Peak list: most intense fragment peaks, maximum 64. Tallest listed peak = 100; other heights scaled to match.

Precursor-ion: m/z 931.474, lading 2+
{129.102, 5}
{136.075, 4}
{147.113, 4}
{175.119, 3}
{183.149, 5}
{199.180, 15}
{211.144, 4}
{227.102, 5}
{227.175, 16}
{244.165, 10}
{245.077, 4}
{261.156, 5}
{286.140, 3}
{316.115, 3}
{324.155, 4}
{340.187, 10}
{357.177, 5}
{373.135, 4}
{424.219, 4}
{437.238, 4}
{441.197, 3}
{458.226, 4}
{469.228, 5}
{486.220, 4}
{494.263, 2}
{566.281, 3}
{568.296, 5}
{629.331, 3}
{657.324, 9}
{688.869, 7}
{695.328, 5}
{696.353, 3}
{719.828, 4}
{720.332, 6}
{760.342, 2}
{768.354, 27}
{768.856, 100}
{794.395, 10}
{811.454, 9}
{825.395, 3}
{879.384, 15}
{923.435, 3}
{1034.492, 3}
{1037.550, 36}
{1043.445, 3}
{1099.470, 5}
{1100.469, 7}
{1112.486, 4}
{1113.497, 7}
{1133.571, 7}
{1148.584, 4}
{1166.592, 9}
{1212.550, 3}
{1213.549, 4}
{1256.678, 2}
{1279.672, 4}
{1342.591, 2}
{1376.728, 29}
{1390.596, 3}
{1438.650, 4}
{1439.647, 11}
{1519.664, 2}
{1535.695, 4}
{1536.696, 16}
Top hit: AGLDEPIEPEPELEVPK, 99%
Modified residues: none
Calculated mass: 1860.9357 Da
Explained intensity: 34%
Bond coverage: 8 of 16
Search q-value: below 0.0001
Neutral mass: 1860.933 Da
Assigned peaks: y1-H2O (129.102) | y1 (147.113) | y2 (244.165) | internal GLD (286.140) | internal PEP (324.155) | internal EPI (340.187) | b4 (357.177) | internal PIEP (437.238) | a5 (458.226) | internal EPIE (469.228) | b5 (486.220) | internal PIEPE (566.281) | internal PELEV (568.296) | y12 2+ (688.869) | internal PEPELE (695.328) | b7 (696.353) | y7 (811.454) | b8 (825.395) | y9 (1037.550) | y10-H2O (1148.584) | y10 (1166.592) | y11 (1279.672) | y12 (1376.728)

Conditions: Origin (species): Lathyrus oleraceus. Experimental condition: material: chloroplast membrane fraction; extract: sucrose gradient membrane fraction, in-gel tryptic digest. The proteins were cleaved with trypsin. The measurements were made on Orbitrap Eclipse.